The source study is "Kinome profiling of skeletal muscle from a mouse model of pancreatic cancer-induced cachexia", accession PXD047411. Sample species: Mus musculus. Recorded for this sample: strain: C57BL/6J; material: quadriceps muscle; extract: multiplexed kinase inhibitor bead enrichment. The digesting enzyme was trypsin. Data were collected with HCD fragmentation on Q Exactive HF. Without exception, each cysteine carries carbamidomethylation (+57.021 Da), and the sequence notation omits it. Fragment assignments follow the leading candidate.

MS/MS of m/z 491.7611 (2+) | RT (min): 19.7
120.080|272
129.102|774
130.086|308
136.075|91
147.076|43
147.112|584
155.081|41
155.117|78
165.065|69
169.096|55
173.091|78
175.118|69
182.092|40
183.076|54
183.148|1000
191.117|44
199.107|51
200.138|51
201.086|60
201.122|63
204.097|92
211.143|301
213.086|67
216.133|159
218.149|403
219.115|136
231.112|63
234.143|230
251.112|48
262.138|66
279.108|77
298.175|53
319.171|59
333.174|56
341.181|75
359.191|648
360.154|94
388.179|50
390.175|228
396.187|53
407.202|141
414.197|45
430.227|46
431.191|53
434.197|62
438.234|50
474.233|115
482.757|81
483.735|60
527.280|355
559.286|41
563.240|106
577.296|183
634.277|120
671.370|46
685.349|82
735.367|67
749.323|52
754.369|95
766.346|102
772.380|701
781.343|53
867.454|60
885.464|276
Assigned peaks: {"147.112": "y(1)", "262.138": "y(2)", "359.191": "y(3)", "430.227": "y(4)", "527.280": "y(5)", "685.349": "y(7)", "772.380": "y(8)", "885.464": "y(9)", "211.143": "b(2)", "298.175": "b(3)", "129.102": "y(1)-H2O", "130.086": "y(1)-NH3", "341.181": "y(3)-H2O", "754.369": "y(8)-H2O", "867.454": "y(9)-H2O", "438.234": "b(5)-H2O", "183.148": "a(2)", "482.757": "parent-H2O++", "169.096": "PA internal", "199.107": "TP internal", "201.122": "LS internal", "213.086": "PN[+0.9840] internal"}
Peptide: PLSGTPAPN[+0.9840]K - 0.99
Modifications: deamidation on N9
Elemental formula: C43H71N11O15
Precursor mass error: -5.6 ppm
Explained intensity: 59%
Bonds covered: 8 of 9
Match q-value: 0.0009
Species: Mus musculus